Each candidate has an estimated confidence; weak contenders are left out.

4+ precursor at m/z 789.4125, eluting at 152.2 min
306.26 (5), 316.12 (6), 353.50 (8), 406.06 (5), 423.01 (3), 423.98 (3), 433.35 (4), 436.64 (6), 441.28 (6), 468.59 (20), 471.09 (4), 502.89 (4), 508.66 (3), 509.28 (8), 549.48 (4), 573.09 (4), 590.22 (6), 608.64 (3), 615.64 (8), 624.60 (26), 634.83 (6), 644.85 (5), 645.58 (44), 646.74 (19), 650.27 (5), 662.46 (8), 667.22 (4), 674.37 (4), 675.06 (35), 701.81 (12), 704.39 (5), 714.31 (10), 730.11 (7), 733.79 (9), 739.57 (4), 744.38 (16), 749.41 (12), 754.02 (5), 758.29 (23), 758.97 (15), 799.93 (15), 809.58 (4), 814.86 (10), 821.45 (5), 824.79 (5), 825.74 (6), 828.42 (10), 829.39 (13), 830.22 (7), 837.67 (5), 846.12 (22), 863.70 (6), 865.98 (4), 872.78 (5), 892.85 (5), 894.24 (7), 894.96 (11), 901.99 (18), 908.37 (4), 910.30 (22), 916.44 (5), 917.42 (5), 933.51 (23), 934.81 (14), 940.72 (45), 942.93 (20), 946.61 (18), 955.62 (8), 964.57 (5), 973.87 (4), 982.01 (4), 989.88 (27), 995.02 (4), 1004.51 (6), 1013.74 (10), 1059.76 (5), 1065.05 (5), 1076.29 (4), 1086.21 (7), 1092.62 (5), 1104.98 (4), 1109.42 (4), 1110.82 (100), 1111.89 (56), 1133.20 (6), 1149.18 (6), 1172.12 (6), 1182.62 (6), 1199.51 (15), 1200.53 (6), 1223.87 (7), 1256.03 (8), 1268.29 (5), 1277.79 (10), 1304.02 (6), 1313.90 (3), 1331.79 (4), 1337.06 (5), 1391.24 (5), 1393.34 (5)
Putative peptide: TSFETFPDKVAIQLNDTHPALAIPELMR - 0.99
Elemental formula: C142H224N36O43S | Precursor mass error: +1.3 ppm | Matched intensity: 49% | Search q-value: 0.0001 | Protein match: Glycogen phosphorylase, brain form (PYGB, Q3B7M9) | Protein positions: 325-352 | Protein's organism: Bos taurus | Neutral mass: 3153.621 Da | Order taken from the database: T1-S2, E4-D8, V10-A11, L14-D16, P24-L26, M27-R28
Marked peaks:
y2	306.26
y11++	624.60
y5	645.58
y5 13C	646.74
y12++	675.06
y19+++	701.81
y20+++	744.38
b22+++	799.93
y7	829.39
y7 13C	830.22
y15++	846.12
y16++	910.30
y25+++	940.72
y8	942.93
y26+++	989.88
y9	1013.74
y10	1110.82
y10 13C	1111.89
b22++	1199.51
b11	1223.87
b23++	1256.03

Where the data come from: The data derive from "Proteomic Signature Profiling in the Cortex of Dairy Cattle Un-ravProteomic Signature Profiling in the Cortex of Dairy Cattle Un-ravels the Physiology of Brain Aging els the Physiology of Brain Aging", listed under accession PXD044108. Sampled organism(s): Bos taurus. Sample conditions: material: brain cortex; health: healthy; treatment: adult (7-12 years). Proteolysis was carried out with trypsin. Acquisition: CID on LTQ Orbitrap. Low-resolution MS/MS; allow 0.5 m/z on fragment masses.